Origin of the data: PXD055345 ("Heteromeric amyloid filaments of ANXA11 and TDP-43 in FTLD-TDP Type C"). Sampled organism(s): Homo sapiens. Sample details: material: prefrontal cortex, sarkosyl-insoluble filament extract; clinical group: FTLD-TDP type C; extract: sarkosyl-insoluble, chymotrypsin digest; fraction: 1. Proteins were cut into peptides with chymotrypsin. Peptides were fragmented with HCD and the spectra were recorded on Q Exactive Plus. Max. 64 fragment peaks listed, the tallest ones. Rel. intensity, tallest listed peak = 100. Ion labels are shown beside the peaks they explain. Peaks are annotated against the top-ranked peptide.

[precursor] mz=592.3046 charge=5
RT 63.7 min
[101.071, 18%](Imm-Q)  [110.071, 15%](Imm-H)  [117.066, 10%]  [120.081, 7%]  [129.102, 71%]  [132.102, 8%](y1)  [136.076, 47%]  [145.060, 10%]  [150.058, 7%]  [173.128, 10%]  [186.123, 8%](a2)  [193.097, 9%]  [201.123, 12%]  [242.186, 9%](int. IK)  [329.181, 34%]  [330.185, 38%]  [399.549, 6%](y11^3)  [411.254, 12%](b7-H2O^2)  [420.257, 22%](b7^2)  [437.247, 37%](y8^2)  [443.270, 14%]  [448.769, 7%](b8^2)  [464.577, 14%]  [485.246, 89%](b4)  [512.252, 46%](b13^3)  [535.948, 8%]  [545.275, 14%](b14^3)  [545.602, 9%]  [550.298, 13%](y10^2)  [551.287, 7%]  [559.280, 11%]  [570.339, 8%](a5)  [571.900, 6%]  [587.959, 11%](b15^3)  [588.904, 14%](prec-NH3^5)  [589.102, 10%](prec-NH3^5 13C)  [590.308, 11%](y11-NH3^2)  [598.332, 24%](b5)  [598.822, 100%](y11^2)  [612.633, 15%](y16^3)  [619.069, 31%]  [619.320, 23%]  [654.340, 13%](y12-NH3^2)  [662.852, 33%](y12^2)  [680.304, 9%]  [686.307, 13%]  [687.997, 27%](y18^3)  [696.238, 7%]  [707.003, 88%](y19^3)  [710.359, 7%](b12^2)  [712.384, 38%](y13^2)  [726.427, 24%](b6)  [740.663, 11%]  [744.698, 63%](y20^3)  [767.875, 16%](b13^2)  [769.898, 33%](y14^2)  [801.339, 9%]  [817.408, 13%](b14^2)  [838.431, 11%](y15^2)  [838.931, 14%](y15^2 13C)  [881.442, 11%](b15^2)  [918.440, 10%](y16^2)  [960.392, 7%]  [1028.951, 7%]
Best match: NVRDIKIGPEC(cam)HDVQPPEGRSRDGLL
Confidence in the match: confident, 99%
Calculated monoisotopic mass: 2956.4937 Da
Explained intensity: 67%
Bonds covered: 14 of 25
From protein: Pleckstrin homology domain-containing family B member 1 (PLEKHB1, Q9UF11)
Location: 71-96
Taxon: Homo sapiens
Order not fixed by the main ion series: N1-D4, P9-E10, P17-E18, G19-L25